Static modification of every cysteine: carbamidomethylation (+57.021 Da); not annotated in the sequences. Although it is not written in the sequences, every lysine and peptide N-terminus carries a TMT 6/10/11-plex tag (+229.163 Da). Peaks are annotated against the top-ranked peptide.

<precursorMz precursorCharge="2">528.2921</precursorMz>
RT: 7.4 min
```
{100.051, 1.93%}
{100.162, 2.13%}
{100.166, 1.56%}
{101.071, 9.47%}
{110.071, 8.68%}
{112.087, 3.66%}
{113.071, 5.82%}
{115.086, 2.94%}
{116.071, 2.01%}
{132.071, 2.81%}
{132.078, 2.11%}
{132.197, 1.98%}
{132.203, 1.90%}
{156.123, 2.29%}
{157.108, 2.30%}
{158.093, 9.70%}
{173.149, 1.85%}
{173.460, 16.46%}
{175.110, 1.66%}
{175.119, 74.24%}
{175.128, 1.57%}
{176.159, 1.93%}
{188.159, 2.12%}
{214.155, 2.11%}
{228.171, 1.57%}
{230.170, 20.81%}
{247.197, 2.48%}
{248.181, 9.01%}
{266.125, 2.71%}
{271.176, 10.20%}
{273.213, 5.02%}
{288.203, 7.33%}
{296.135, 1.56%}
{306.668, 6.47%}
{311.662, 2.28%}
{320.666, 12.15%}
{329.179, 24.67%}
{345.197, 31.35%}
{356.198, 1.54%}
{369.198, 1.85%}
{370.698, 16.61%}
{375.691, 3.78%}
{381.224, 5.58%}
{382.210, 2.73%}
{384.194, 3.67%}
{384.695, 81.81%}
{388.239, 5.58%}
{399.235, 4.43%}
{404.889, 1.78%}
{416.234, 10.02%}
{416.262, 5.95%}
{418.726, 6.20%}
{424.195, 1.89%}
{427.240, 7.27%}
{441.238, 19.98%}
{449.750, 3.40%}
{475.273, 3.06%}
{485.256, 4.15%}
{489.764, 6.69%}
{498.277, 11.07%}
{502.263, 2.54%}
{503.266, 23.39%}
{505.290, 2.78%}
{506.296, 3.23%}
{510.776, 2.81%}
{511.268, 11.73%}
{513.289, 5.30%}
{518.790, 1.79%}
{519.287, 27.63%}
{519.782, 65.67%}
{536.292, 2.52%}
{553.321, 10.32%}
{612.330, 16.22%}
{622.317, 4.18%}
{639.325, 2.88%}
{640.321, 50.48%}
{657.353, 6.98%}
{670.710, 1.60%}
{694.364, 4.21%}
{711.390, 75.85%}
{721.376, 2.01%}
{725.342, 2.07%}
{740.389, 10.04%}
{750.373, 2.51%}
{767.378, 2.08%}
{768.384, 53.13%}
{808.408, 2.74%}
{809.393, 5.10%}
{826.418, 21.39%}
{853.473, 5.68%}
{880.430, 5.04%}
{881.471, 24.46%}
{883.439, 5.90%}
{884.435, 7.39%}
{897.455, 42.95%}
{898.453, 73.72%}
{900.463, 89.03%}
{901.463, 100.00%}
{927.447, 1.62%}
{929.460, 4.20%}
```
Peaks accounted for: 175.119: y1 | 288.203: y2 | 416.262: y3 | 553.321: y4 | 711.390: y6 | 356.198: y6++ | 345.197: b1 | 416.234: b2 | 503.266: b3 | 640.321: b4 | 320.666: b4++ | 768.384: b5 | 384.695: b5++ | 881.471: b6 | 441.238: b6++ | 157.108: y1-H2O | 158.093: y1-NH3 | 271.176: y2-NH3 | 399.235: y3-NH3 | 536.292: y4-NH3 | 694.364: y6-NH3 | 485.256: b3-H2O | 622.317: b4-H2O | 311.662: b4-H2O++ | 750.373: b5-H2O | 375.691: b5-H2O++ | 388.239: a2 | 475.273: a3 | 612.330: a4 | 740.389: a5 | 853.473: a6 | 519.287: prec-H2O++ | 519.782: prec-NH3++ | 266.125: int(HQ) | 296.135: int(ASH) | 424.195: int(ASHQ) | 101.071: imm Q | 110.071: imm H | 112.087: imm R-NH3 | 230.170: cleaved tag
Best match: DASHQIR
Confidence in the match: 0.99
Chemical formula: C41[13C]4H75N14[15N]O14; Calculated mass: 1054.5722 Da; Precursor error: -2.5 ppm; Intensity explained: 55%; Bonds covered: 6 of 6; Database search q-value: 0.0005; From protein: Tektin-2 (TEKT2, Q9UIF3); Residues: 33-39; Organism: Homo sapiens; Observed mass: 1054.570 Da; Residues whose order the peaks leave open: none

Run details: Sample origin: Homo sapiens. The study asks why semen from a short ejaculatory abstinence gives better sperm quality and IVF outcomes. Normal men gave a semen sample after 3–7 days of abstinence and a second one after 1–3 hours, and sperm proteomes and protein lysine modifications were compared between the two abstinence periods. The sample: material: sperm from semen; clinical group: normal. Protease: trypsin. Instrument used: Orbitrap Fusion. Fragmentation used: HCD.